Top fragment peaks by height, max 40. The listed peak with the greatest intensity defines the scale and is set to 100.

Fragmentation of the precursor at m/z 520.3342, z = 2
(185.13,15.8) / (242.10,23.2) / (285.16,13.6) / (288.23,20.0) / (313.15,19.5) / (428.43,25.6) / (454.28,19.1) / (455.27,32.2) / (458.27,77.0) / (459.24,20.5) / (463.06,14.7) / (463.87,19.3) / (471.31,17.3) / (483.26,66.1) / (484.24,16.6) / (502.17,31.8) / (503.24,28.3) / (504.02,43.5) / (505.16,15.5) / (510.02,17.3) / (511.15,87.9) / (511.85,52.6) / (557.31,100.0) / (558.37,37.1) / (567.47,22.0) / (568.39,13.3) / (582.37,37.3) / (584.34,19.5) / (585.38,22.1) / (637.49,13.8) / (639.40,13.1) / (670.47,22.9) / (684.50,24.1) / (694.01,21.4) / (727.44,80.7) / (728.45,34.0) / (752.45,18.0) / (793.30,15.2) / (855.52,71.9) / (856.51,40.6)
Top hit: LAGAGIVGILR (prob. 99%)
Calculated monoisotopic mass: 1038.6550 Da; Error: -1.1 ppm; Bond coverage: 9 of 10; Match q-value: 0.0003; Protein match: Phosphotransferase (KP509_23G007200, A0A8T2RWN8); Residues: 471-481; Organism: Ceratopteris richardii; Residues whose order the peaks leave open: L10-R11
Peak annotations:
* 185.13 = b2
* 242.10 = b3
* 285.16 = a4
* 288.23 = y2
* 313.15 = b4
* 428.43 = y9++
* 458.27 = y4
* 459.24 = y4 iso1
* 463.87 = y10++
* 483.26 = b6
* 484.24 = b6 iso1
* 511.15 = parent-H2O++
* 557.31 = y5
* 558.37 = y5 iso1
* 582.37 = b7
* 639.40 = b8
* 670.47 = y6
* 727.44 = y7
* 728.45 = y7 iso1
* 752.45 = b9
* 855.52 = y9
* 856.51 = y9 iso1

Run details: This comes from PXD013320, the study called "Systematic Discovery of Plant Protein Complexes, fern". This sample is of Ceratopteris richardii origin. Digestion protease: trypsin. Run on Orbitrap Fusion. Fragments were measured at unit resolution, so match them within 0.5 m/z.